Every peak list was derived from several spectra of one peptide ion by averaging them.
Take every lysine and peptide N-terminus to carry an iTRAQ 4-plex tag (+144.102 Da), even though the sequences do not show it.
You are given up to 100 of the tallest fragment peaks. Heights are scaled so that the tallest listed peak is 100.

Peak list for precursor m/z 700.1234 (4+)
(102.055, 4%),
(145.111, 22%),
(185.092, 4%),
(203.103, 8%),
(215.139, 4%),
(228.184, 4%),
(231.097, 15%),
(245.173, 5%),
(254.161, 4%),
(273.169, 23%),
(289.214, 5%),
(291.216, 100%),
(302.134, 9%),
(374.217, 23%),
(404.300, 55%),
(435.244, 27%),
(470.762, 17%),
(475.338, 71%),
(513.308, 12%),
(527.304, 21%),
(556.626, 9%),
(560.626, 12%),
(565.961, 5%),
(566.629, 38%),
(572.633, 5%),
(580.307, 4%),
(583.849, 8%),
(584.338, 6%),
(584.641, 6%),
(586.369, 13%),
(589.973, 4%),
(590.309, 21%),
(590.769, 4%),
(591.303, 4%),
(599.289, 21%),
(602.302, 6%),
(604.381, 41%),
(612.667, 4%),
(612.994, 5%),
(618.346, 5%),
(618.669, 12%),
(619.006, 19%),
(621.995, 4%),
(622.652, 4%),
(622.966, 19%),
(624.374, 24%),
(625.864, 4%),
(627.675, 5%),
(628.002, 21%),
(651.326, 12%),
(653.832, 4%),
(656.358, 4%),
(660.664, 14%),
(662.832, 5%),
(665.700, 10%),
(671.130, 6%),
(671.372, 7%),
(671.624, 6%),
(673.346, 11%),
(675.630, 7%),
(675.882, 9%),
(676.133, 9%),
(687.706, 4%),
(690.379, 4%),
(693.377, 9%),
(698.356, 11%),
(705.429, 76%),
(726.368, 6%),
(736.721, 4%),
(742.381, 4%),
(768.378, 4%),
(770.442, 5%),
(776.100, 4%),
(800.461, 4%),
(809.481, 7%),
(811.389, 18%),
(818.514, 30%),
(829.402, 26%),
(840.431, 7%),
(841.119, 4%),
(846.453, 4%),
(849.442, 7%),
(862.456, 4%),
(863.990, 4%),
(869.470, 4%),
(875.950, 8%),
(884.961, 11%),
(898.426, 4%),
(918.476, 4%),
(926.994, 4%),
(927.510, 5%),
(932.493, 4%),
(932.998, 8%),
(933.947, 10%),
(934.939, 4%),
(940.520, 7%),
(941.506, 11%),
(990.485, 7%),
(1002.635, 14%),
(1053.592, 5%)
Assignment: QTPMASS[+79.9663]PRPKMDAILTEAIK - 70%; else QTPMAS[+79.9663]SPRPKMDAILTEAIK - 30%
Localization is not certain.
Ions assigned (first sequence):
m/z 291.22: y1 +K
m/z 404.30: y2 +I
m/z 475.34: y3 +A
m/z 604.38: y4 +E
m/z 705.43: y5 +T
m/z 818.51: y6 +L
m/z 1002.64: y8 +AI
m/z 809.48: y12(2+)
m/z 624.37: y14(3+) +PR
m/z 273.17: b1 +Q
m/z 374.22: b2 +T
m/z 673.35: b5 +PMA
m/z 590.77: b9(2+)
m/z 898.43: b13(2+)
m/z 599.29: b13(3+)
m/z 933.95: b14(2+) +A
m/z 622.97: b14(3+)
m/z 990.49: b15(2+) +I
m/z 660.66: b15(3+)
m/z 698.36: b16(3+) +L
m/z 586.37: y4-18
m/z 829.40: b7-98
m/z 590.31: b10-98(2+)
m/z 849.44: b13-98(2+)
m/z 884.96: b14-98(2+)
m/z 941.51: b15-98(2+)
m/z 245.17: a1
m/z 675.63: prec-98(4+)
m/z 203.10: internal TE-28
m/z 215.14: internal LT
m/z 231.10: internal TE
m/z 254.16: internal PR
m/z 302.13: internal TEA
m/z 869.47: internal PRPKMD
m/z 102.06: Imm-E
m/z 145.11: tag ion
m/z 675.88: prec-98(4+) isotope
m/z 676.13: prec-98(4+) 2nd isotope

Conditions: The sample material stems from Mus musculus. Fragmentation method: HCD.